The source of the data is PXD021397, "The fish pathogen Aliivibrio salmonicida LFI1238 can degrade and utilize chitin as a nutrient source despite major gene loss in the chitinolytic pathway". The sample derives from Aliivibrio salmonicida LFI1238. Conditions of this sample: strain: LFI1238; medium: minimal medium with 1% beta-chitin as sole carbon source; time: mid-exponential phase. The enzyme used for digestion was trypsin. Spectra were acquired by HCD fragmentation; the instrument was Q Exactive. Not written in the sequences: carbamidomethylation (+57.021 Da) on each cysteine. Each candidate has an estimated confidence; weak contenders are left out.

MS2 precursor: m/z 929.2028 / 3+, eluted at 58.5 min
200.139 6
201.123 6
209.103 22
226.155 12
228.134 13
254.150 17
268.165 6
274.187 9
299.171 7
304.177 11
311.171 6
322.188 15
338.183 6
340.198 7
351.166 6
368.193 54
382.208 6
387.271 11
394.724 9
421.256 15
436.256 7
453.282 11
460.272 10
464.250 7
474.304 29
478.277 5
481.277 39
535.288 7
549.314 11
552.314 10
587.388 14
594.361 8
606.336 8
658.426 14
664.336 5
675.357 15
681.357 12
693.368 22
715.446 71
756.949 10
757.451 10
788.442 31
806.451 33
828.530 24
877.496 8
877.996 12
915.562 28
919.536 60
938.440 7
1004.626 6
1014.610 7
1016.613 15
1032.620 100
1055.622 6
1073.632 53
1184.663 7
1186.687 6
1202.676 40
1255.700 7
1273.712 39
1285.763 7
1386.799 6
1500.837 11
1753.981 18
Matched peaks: 1032.620 = b11, 715.446 = y7, 919.536 = b10, 368.193 = internal PGVN, 1073.632 = y11, 1202.676 = y12, 481.277 = internal PGVNL, 1273.712 = y13, 806.451 = b9, 788.442 = b9-H2O, 474.304 = y4, 915.562 = y9, 828.530 = y8, 209.103 = b2, 693.368 = b8, 1753.981 = y18, 254.150 = internal PGV, 421.256 = b4, 322.188 = b3, 1016.613 = y10, 675.357 = b8-H2O, 658.426 = y6, 587.388 = y5, 228.134 = internal NL, 877.996 = y18++ isotope, 304.177 = b3-H2O, 549.314 = b6, 387.271 = y3, 1500.837 = y15, 757.451 = b16++ isotope, 460.272 = b10++, 552.314 = internal PGVNLA, 756.949 = b16++, 274.187 = y2, 394.724 = b9-H2O++, 877.496 = y18++, 606.336 = b7, 1184.663 = y12-H2O, 1255.700 = y13-H2O, 299.171 = internal NLA, 1014.610 = b11-H2O, 1285.763 = b14, 268.165 = internal LPG, 1004.626 = a11, 1055.622 = y11-H2O, 1186.687 = b13, 200.139 = internal NL-CO, 338.183 = b8-H2O++, 201.123 = internal SI, 1386.799 = y14, 478.277 = b5
Peptide matches: {"HAIVGAGSIILPGVNLAEGTSIGALSLVR": "99%"}
Modified residues: none; Formula: C124H213N35O37; Calculated monoisotopic mass: 2784.5862 Da; Share of listed intensity explained: 91%; Cleavages seen: 25 of 28; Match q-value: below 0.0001; Protein's organism: Aliivibrio salmonicida; Neutral mass: 2784.587 Da; Residues whose order the peaks leave open: H1-A2, P12-G13, V28-R29